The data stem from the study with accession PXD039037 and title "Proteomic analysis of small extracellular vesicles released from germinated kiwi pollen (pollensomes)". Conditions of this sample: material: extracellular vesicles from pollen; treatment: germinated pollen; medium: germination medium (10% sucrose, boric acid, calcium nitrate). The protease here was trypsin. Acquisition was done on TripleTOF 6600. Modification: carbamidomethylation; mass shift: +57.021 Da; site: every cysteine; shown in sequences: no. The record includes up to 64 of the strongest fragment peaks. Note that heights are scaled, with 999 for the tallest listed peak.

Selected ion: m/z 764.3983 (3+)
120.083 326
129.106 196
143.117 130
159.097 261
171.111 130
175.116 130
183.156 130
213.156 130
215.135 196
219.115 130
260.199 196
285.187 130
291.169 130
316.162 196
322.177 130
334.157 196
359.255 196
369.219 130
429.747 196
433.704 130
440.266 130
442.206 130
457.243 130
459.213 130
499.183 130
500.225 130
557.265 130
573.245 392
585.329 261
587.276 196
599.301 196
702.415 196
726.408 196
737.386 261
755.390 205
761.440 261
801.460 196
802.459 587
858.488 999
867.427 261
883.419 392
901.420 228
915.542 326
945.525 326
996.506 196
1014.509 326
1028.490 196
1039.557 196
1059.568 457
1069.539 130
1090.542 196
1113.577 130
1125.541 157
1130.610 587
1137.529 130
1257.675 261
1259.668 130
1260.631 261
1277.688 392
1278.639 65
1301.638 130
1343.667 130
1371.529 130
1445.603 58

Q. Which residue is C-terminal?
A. That is lysine (K).

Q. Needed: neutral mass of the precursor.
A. Multiplying (m/z − 1.00728) by 3 gives a neutral mass of 2290.173 Da.

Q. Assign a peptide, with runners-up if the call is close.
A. {"ITEDNLQSIFANSPSSLDVLK": 0.99}

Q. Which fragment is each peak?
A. 120.083 immonium F | 215.135 b2 | 219.115 internal-FA | 260.199 y2 | 285.187 y5-H2O^2+ | 429.747 y8^2+ | 459.213 b4 | 573.245 b5 | 599.301 internal-PSSLDV | 761.440 y7 | 858.488 y8 | 883.419 b8-H2O | 901.420 b8 | 945.525 y9 | 996.506 b9-H2O | 1014.509 b9 | 1059.568 y10 | 1113.577 y11-NH3 | 1130.610 y11 | 1259.668 y12-H2O | 1260.631 y12-NH3 | 1277.688 y12